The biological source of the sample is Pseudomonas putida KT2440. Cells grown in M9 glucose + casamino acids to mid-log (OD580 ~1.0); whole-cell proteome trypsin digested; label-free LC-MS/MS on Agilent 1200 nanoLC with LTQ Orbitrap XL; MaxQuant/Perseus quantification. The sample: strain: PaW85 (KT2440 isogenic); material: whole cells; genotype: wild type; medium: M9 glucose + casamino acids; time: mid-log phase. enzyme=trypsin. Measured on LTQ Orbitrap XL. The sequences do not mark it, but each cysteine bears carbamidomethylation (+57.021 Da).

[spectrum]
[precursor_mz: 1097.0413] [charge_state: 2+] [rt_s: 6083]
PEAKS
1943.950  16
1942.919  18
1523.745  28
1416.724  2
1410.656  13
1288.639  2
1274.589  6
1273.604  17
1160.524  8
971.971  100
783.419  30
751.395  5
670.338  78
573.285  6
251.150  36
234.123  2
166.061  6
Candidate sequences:
* IHPGDAADKNLYDLPPEEAK | 90%
Explained intensity: 84%; Cleavages seen: 6 of 19; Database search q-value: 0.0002; Taxon: Pseudomonas putida
Annotated peaks:
- 573.285: y5
- 670.338: y6 +P
- 783.419: y7 +L
- 1288.639: y11
- 1416.724: y12 +K
- 1942.919: y18
- 971.971: y18++
- 251.150: b2 +IH
- 1410.656: b13
- 1523.745: b14 +L